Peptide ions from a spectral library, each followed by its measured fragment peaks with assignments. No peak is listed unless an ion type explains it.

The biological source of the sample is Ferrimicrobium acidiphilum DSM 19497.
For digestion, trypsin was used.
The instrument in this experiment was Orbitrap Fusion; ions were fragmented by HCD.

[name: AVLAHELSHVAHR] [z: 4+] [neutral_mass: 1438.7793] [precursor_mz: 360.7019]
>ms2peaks
143.118   892 = a2 / 171.113   227 = b2 / 175.119   306 = y1 / 209.103   312 = int. AH / 267.106   205 = int. HE / 362.525   505 = y9+++ / 383.215   1000 = y3 / 386.204   357 = y10+++ / 474.751   284 = y8++ / 482.286   786 = y4
543.286   568 = y9++ / 578.797   251 = y10++ / 706.373   437 = y6 / 819.460   381 = y7 / 948.509   354 = y8
Match confidence: 0.99

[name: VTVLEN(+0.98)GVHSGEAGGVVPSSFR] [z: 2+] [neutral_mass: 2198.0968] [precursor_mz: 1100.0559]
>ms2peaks
282.180   233 = b3-H2O / 413.270   111 = b4 / 593.303   1000 = y5 / 692.376   212 = y6 / 693.844   229 = y14++ / 771.888   498 = y16++ / 820.392   86 = y17-H2O++ / 829.401   449 = y17++ / 848.456   145 = y8 / 893.917   179 = y18++
905.485   241 = y9 / 950.476   432 = b9 / 976.524   326 = y10 / 1000.009   139 = y20++ / 1037.524   180 = b10 / 1050.509   94 = y21++ / 1091.045   678 = prec-H2O++ / 1162.579   406 = y12 / 1223.589   167 = b12 / 1249.615   718 = y13
1294.623   109 = b13 / 1386.674   770 = y14 / 1485.752   135 = y15 / 1542.766   236 = y16 / 1606.794   553 = b17 / 1657.782   420 = y17 / 1786.835   159 = y18 / 1787.830   191 = y18 isotope
Match confidence: 0.99